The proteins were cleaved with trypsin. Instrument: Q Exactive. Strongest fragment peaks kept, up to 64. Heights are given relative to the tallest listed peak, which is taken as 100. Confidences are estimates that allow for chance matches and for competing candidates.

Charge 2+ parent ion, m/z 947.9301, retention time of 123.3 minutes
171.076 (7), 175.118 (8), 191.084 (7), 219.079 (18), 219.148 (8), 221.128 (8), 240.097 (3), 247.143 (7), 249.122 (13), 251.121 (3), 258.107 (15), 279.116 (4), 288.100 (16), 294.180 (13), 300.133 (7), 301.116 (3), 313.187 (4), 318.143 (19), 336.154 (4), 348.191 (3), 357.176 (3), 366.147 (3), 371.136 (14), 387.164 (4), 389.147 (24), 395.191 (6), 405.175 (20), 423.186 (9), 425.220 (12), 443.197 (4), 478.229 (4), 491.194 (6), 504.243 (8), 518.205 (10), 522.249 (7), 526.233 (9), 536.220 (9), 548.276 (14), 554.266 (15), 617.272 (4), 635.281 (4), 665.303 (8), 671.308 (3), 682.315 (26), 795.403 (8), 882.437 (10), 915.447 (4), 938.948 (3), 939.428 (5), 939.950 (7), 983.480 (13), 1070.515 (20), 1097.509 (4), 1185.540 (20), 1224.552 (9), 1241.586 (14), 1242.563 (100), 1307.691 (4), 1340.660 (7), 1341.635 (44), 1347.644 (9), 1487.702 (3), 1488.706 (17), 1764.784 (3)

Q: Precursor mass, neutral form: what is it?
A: 1893.846 Da, from (m/z − 1.00728) × 2.

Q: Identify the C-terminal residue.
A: Lysine, K.

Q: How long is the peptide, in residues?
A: 17 residues.

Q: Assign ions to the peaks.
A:
m/z 1242.56: y11+
m/z 1341.64: y12+
m/z 682.32: y5+
m/z 389.15: b4-H2O+
m/z 1070.52: y9+
m/z 1185.54: y10+
m/z 318.14: int. STF-H2O
m/z 219.08: b2+
m/z 1488.71: y13+
m/z 288.10: b3-H2O+
m/z 554.27: y4+
m/z 258.11: int. QE
m/z 294.18: y2+
m/z 249.12: int. TF
m/z 983.48: y8+
m/z 425.22: y3+
m/z 882.44: y7+
m/z 536.22: b5-H2O+
m/z 423.19: int. SSTF
m/z 1224.55: y11-H2O+
m/z 795.40: y6+
m/z 219.15: int. FV-CO
m/z 221.13: int. TF-CO
m/z 247.14: int. FV
m/z 191.08: a2+
m/z 635.28: b6-H2O+
m/z 336.15: int. STF
m/z 279.12: int. MF
m/z 348.19: int. TFV
m/z 251.12: int. MF-CO
m/z 240.10: int. QE-H2O

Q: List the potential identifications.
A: MSSTFVGN(deam)STSIQEMFK - confident, 99%

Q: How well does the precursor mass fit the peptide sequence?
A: theoretical_mz=947.9317; error=-1.7 ppm.

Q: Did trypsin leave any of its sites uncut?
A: There are none.